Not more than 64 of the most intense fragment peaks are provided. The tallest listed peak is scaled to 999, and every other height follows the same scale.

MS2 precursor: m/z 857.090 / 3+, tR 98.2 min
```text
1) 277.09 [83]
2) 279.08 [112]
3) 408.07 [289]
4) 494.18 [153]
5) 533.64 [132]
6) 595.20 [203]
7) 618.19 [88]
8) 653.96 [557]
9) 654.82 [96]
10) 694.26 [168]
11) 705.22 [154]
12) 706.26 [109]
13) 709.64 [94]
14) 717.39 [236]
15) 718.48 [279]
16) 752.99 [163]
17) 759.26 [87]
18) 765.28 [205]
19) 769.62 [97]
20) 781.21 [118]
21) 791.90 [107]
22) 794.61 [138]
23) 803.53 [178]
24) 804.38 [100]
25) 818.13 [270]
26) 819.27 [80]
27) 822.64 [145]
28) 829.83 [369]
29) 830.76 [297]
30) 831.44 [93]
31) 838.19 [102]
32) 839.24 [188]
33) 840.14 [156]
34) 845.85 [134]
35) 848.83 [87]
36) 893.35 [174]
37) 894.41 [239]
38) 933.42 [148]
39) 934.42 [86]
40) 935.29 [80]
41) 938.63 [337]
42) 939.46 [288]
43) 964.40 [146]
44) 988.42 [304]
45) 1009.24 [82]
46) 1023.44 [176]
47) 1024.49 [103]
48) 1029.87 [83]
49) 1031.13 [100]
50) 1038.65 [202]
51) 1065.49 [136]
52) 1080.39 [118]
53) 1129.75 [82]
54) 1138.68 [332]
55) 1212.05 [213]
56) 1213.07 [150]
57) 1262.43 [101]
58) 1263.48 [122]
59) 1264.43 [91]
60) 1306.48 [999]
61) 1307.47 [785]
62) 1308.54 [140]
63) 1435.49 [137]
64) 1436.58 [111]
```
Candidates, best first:
#1 LYGGDPANFLDVGGGATAQAVTEAFK - 90%
Molecular formula: C115H173N29O38
Calculated mass: 2568.2496 Da
Explained intensity: 39%
Bond coverage: 13 of 25
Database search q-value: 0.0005
Observed mass: 2568.248 Da
Explained peaks: 494.18 is y4, 595.20 is y5, 694.26 is y6, 765.28 is y7, 893.35 is y8, 964.40 is y9, 1065.49 is y10, 653.96 is y14++, 818.13 is y17++, 277.09 is b2, 935.29 is b9, 1262.43 is b12, 717.39 is b15++, 803.53 is b17++, 938.63 is b20++, 988.42 is b21++, 1038.65 is b22++, 1138.68 is b24++, 1212.05 is b25++, 1023.44 is y21-H2O++, 829.83 is b18-H2O++

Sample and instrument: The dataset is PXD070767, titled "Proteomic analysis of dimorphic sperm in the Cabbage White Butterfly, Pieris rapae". The sample comes from Pieris rapae rapae. Digestion was done with trypsin. Spectra were recorded on Orbitrap Fusion Lumos using CID fragmentation. The fragment scans are low resolution (about ±0.5 m/z).